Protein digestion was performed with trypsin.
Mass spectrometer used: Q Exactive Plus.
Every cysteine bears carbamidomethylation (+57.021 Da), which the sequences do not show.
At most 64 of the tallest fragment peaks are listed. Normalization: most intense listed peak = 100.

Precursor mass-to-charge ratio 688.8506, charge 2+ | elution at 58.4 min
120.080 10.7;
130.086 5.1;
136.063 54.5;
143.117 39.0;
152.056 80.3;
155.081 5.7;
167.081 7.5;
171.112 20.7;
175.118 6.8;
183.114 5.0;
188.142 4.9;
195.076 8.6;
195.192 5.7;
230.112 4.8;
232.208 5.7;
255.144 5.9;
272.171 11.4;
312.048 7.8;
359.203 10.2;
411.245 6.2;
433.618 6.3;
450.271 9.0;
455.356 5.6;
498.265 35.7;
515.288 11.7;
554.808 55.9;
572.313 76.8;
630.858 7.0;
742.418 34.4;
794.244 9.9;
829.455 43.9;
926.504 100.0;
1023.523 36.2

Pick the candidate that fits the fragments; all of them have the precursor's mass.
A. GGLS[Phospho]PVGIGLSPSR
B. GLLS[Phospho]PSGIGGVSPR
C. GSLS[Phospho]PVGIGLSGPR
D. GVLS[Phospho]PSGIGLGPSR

B, peptide GLLS[Phospho]PSGIGGVSPR. Matching the b and y ions to the spectrum gives 2 for A, 9 for B, 2 for C and 2 for D.

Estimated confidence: 99%
Peak annotations: 143.117 = a2; 171.112 = b2; 175.118 = y1; 255.144 = y2-NH3; 272.171 = y2; 359.203 = y3; 450.271 = b5-H3PO4; 498.265 = y5-NH3; 515.288 = y5; 554.808 = y12-H3PO4^2; 572.313 = y6; 742.418 = y8; 829.455 = y9; 926.504 = y10